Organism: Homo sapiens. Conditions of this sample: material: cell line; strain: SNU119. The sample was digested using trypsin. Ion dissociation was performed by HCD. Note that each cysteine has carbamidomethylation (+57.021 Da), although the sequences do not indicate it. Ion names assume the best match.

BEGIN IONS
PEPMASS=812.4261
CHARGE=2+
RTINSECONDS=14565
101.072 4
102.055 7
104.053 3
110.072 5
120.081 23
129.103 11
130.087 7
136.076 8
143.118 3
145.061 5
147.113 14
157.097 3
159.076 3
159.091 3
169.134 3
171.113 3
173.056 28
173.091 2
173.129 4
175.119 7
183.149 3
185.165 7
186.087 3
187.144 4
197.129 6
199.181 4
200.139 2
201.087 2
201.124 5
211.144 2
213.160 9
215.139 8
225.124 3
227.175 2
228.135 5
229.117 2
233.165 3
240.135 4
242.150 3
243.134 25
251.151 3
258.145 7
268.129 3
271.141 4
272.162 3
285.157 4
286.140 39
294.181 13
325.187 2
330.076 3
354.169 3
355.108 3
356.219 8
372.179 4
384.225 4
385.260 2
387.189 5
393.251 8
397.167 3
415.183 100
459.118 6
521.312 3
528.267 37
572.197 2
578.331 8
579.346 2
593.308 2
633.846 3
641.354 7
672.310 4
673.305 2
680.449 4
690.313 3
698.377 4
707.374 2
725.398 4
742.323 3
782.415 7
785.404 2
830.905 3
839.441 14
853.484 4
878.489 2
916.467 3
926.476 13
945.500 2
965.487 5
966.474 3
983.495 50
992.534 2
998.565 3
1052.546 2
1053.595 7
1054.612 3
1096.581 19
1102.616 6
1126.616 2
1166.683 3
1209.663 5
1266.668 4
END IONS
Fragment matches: 101.072 -> imm. Q, 102.055 -> imm. E, 120.081 -> imm. F, 129.103 -> y1-H2O+, 130.087 -> y1-NH3+, 143.118 -> internal IG-CO, 145.061 -> a1+, 147.113 -> y1+, 171.113 -> internal IG, 173.056 -> b1+, 186.087 -> internal GQ, 199.181 -> internal LI-CO, 200.139 -> internal QV-CO, 215.139 -> internal IE-CO, 225.124 -> internal IE-H2O, 227.175 -> internal LI, 228.135 -> internal QV, 243.134 -> internal IE, 258.145 -> a2+, 268.129 -> b2-H2O+, 285.157 -> internal GQV, 286.140 -> b2+, 294.181 -> y2+, 356.219 -> internal IEL, 387.189 -> a3+, 393.251 -> y3+, 415.183 -> b3+, 521.312 -> y4+, 528.267 -> b4+, 578.331 -> y5+, 641.354 -> b5+, 698.377 -> b6+, 725.398 -> y6+, 782.415 -> y7+, 785.404 -> b7+, 839.441 -> y8+, 926.476 -> y9+, 965.487 -> y10-H2O+, 966.474 -> y10-NH3+, 983.495 -> y10+, 1096.581 -> y11+, 1209.663 -> y12+
Likeliest peptide: (+43.01)-EIELIGSGGFGQVFK
Probability: 99%
PTMs: carbamylation on the N-terminus
Elemental formula: C74H114N18O23
Precursor error: +4.4 ppm
Taxon: Homo sapiens
Order taken from the database: none